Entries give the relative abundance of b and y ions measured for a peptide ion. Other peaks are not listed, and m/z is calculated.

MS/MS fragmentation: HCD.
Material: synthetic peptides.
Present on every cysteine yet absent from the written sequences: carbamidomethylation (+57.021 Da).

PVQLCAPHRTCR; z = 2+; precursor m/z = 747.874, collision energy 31
175.119 54 y1
197.128 24 b2
325.187 100 b3
335.150 9 y2
436.197 19 y3
438.271 28 b4
449.227 11 y7^2
529.243 9 y8^2
580.803 5 b10^2
585.785 14 y9^2
598.302 15 b5
649.814 43 y10^2
660.819 6 b11^2
669.339 32 b6
699.348 22 y11^2
729.357 6 y5
826.410 25 y6
897.447 12 y7
1057.478 12 y8
1059.552 12 b9
1160.599 8 b10
1170.562 14 y9
1320.630 15 b11

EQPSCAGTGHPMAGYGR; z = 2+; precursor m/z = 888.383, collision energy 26
232.140 2 y2
258.108 8 b2
452.225 3 y4
523.262 3 y5
751.356 31 y7
759.832 100 y15^2
823.862 2 y16^2
945.436 6 y9
1025.411 13 b10
1103.505 7 y11
1174.542 3 y12
1518.658 7 y15

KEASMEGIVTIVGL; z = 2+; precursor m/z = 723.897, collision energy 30
132.102 24 y1
189.123 67 y2
258.145 3 b2
288.192 86 y3
329.182 5 b3
367.163 2 b7^2
401.276 8 y4
416.214 6 b4
423.705 20 b8^2
473.239 27 b9^2
502.324 8 y5
523.763 100 b10^2
547.254 8 b5
580.305 13 b11^2
601.392 4 y6
629.839 6 b12^2
676.297 14 b6
733.319 18 b7
846.403 60 b8
945.471 54 b9
1046.519 85 b10
1118.613 4 y11
1159.603 84 b11
1258.671 12 b12
1315.693 4 b13

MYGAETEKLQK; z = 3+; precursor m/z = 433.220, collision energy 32
147.113 73 y1
258.679 2 y4^2
275.171 26 y2
295.111 13 b2
352.133 7 b3
373.724 21 y6^2
388.255 44 y3
423.170 2 b4
438.245 30 y7^2
473.764 38 y8^2
502.275 100 y9^2
516.350 47 y4
583.806 38 y10^2
645.393 41 y5
746.441 91 y6
875.483 50 y7
946.520 17 y8
1003.542 36 y9

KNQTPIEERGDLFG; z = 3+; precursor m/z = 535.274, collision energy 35
223.108 19 y2
236.629 1 b4^2
243.145 4 b2
285.156 1 b5^2
371.204 4 b3
472.251 11 b4
548.791 2 b9^2
569.304 1 b5
577.302 1 b10^2
617.309 2 y11^2
634.815 100 b11^2
664.341 1 y6
691.357 33 b12^2
764.891 1 b13^2
793.384 3 y7
811.431 1 b7
922.427 6 y8
1035.510 1 y9
1153.596 1 b10
1268.623 1 b11

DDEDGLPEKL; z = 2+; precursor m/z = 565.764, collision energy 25
132.102 36 y1
231.061 35 b2
260.197 18 y2
360.104 15 b3
389.239 3 y3
475.131 3 b4
486.292 100 y4
532.152 9 b5
599.376 8 y5
645.236 23 b6
656.398 11 y6
771.425 49 y7
871.332 3 b8
900.467 29 y8

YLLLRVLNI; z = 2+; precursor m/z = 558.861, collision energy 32
132.102 4 y1
246.145 10 y2
277.155 30 b2
330.216 1 b5^2
390.239 3 b3
420.787 1 y7^2
458.297 1 y4
614.398 12 y5
659.424 6 b5
727.482 36 y6
758.492 7 b6
840.567 100 y7
871.576 16 b7
953.651 14 y8
985.619 11 b8